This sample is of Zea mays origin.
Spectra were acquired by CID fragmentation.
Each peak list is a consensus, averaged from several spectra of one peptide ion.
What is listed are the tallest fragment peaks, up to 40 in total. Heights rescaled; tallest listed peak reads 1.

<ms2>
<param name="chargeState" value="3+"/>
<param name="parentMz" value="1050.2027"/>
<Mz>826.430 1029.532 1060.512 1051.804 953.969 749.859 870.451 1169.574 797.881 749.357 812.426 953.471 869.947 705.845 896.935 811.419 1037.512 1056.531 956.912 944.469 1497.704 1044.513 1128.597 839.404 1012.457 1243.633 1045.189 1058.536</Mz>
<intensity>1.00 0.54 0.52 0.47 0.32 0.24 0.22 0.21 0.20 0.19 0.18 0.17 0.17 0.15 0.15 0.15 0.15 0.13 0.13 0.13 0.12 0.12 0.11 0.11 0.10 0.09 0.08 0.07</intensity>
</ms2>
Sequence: SSKPPVSQPEPEFSPPTIDVPELSLDDLK
Est. probability: 0.90
PTMs: none
Calculated mass: 3147.5863 Da
Bonds covered: 9 of 28
Residues the ladder does not order: S1-Q8, P9-E10, P11-F13, P16-T17, P21-K29
Fragment matches: 705.845 (b13++), 749.357 (b14++), 749.859 (b14++ isotope), 797.881 (b15++), 811.419 (b8), 826.430 (y15++), 869.947 (y16++), 870.451 (y16++ isotope), 896.935 (b17++), 944.469 (b18-H2O++), 953.471 (b18++), 953.969 (b18++ isotope), 1029.532 (y9), 1037.512 (b10), 1044.513 (prec-NH3+++), 1056.531 (y19++), 1060.512 (b20++), 1128.597 (y10), 1169.574 (y21++), 1243.633 (y11), 1497.704 (b14)